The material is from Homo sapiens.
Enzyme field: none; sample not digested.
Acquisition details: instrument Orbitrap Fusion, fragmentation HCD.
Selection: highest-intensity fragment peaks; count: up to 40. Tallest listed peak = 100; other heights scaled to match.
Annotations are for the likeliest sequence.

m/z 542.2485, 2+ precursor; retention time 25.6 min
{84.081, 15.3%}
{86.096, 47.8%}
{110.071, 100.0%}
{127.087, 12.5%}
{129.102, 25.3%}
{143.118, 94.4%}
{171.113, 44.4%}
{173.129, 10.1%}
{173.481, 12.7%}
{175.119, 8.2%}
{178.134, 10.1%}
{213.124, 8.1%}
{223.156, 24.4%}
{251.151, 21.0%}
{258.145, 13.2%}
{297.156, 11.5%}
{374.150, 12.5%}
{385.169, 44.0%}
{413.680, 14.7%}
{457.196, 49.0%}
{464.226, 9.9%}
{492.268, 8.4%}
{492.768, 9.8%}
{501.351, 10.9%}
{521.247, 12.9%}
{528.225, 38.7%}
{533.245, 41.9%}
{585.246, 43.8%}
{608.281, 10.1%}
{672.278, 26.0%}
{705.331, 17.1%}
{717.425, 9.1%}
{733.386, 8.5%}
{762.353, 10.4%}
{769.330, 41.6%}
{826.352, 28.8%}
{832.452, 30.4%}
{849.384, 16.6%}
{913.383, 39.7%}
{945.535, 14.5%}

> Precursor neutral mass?
(m/z − 1.00728) × 2 = 1082.482 Da.

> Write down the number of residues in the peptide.
Residues: 12.

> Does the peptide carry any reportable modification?
Yes. Modification(s): oxidation on M11.

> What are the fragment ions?
y3 +HM[+15.9949]A 374.150
y5 +PG 528.225
y6 +G 585.246
y7 +S 672.278
y8 +P 769.330
y8++ 385.169
y9 +G 826.352
y9++ 413.680
y10 +S 913.383
y10++ 457.196
b2 +GL 171.113
b3 +S 258.145
y5-CH4SO 464.226
y6-CH4SO 521.247
y7-CH4SO 608.281
y8-CH4SO 705.331
y9-CH4SO 762.353
y10-CH4SO 849.384
b4-H2O 297.156
a2 143.118
parent-H2O++ 533.245
immonium L/I 86.096
immonium H 110.071

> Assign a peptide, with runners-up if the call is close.
GLSGPSGPGHM[+15.9949]A
Confidence: 99%
Other candidates: none
Probable co-eluting peptide: HLDTDVKRV/2 at m/z 541.80, with b2 251.151, y4 501.351, y6 717.425, y7 832.452, y8 945.535